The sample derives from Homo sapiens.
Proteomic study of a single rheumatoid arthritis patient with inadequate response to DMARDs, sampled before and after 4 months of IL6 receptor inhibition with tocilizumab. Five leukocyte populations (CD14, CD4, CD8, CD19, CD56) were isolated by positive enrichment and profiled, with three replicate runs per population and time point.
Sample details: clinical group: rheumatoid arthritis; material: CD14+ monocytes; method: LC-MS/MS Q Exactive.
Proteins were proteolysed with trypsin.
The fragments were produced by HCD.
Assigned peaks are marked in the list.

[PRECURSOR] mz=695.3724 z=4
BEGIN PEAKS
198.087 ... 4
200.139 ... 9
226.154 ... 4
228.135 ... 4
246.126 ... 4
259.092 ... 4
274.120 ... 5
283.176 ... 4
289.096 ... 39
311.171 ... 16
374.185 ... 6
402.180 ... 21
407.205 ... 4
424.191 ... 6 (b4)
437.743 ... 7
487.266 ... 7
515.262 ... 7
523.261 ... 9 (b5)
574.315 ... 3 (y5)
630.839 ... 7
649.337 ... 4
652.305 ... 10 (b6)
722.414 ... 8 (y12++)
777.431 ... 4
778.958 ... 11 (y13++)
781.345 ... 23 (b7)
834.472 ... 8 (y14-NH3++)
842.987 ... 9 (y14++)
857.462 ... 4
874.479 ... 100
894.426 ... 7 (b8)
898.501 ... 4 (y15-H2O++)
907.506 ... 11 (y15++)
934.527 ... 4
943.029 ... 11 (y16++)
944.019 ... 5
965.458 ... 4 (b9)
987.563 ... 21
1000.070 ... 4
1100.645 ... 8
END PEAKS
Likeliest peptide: HSQAVEELAEQLEQTKRVKANLEK, highly likely, 90%
Modified residues: none
Chemical formula: C118H200N36O41
Calculated mass: 2777.4672 Da
Precursor mass error: -2.4 ppm
Bond coverage: 10 of 23
Protein match: Myosin-9 (MYH9, P35579)
Species: Homo sapiens
Precursor neutral mass: 2777.460 Da